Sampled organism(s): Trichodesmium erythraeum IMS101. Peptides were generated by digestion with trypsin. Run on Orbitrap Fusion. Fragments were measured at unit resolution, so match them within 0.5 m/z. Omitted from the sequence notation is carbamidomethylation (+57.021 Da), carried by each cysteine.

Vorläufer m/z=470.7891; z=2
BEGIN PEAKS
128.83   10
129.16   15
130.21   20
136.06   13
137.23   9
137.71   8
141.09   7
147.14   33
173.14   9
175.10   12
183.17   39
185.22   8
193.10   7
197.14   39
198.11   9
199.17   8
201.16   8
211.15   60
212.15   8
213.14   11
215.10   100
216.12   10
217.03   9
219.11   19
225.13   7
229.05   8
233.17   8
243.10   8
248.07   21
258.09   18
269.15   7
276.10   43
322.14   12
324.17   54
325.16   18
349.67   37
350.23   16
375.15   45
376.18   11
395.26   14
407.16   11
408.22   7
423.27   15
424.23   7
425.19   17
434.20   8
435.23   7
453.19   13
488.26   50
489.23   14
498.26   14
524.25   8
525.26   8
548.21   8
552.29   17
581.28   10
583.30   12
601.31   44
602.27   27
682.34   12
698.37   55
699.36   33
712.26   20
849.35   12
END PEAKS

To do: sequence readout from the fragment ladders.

The uncharged mass of the precursor at m/z 470.7891 (2+) is 939.564 Da.

We read the y series from the C-terminus, starting from water plus a proton (19.018):
y1 147.14: +128.12 = K/Q
y2 276.10: +128.96 = E
y3 375.15: +99.05 = V
y4 488.26: +113.11 = L/I
y5 601.31: +113.05 = L/I
y6 698.37: +97.06 = P
Beyond the last y ion, up to the whole peptide (MH+): 242.20 = a gap that fits E + L/I, or K/Q + N (order open)

b series, read from the N-terminus, beginning at a proton (1.007):
b2 243.10: +242.09 = a gap that fits E + L/I, or K/Q + N (order open)
b4 453.19: +210.09 = a gap that fits L/I + P (order open)

What the steps support is {242.09}PLLVE(K/Q); they leave the rest open. Each L may be isoleucine.

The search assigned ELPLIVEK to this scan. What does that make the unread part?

242.09: EL, 242.127 by calculation
Whole peptide: calculated 939.564 Da, measured 939.564.

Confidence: 0.99
Peak identities:
y1 147.14
a2 215.10
b2-H2O 225.13
b2 243.10
y2-H2O 258.09
y2 276.10
b3-H2O 322.14
y6²⁺ 349.67
y3 375.15
y3 isotope 376.18
a4 425.19
b4 453.19
y4 488.26
y4 isotope 489.23
b5-H2O 548.21
y5-H2O 583.30
y5 601.31
y6 698.37